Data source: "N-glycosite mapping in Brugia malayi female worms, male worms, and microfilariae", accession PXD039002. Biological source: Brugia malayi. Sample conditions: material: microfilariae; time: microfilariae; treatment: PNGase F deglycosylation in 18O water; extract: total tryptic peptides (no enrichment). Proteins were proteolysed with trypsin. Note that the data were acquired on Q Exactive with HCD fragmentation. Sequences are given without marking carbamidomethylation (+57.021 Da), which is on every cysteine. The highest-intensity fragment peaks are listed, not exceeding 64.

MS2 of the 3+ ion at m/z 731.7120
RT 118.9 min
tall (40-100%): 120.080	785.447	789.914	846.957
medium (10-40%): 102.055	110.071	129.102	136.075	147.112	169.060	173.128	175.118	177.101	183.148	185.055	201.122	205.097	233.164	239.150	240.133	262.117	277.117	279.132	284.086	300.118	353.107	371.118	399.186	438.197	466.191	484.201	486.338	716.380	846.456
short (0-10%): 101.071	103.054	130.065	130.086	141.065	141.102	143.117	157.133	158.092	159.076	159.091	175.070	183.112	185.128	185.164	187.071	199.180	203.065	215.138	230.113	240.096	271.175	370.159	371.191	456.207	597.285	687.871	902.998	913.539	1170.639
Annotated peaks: y(1)+ +R = 175.118, y(4)+ +VVI = 486.338, y(7)+ +PSD = 785.447, y(8)+ +K = 913.539, y(10)+ +EQ = 1170.639, y(12)++ +GF = 687.871, y(13)++ +G = 716.380, y(14)++ +F = 789.914, y(15)++ +L = 846.456, y(16)++ +L = 902.998, b(2)+ +EG = 187.071, y(1)-NH3+ = 158.092, y(2)-NH3+ = 271.175, b(2)-H2O+ = 169.060, b(3)-H2O+ = 284.086, b(4)-H2O+ = 371.118, b(5)-H2O+ = 484.201, b(6)-H2O+ = 597.285, a(1)+ = 102.055, a(2)+ = 159.076, internal SL-CO = 173.128, internal DS-CO = 175.070, internal FG-CO = 177.101, internal SL-H2O = 183.112, internal DS-H2O = 185.055, internal SL = 201.122, internal DS = 203.065, internal FG = 205.097, internal FGG = 262.117, internal FE = 277.117, internal PSD = 300.118, internal PSDV = 399.186, imm(Q) = 101.071, imm(F) = 120.080, y(15)++ 13C = 846.957
Assignment: EGDSLLFGGFEQKPSDVVIR (99%)
Mods: none
Calculated mass: 2192.1113 Da
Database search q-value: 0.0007
Protein: Bm6398, isoform b (Bm6398, A0A0J9XUJ1)
Location: 288-307
Measured neutral mass: 2192.114 Da
Residues the ladder does not order: E1-G2, D3-S4, G9-F10, E11-Q12, P14-D16, V17-I19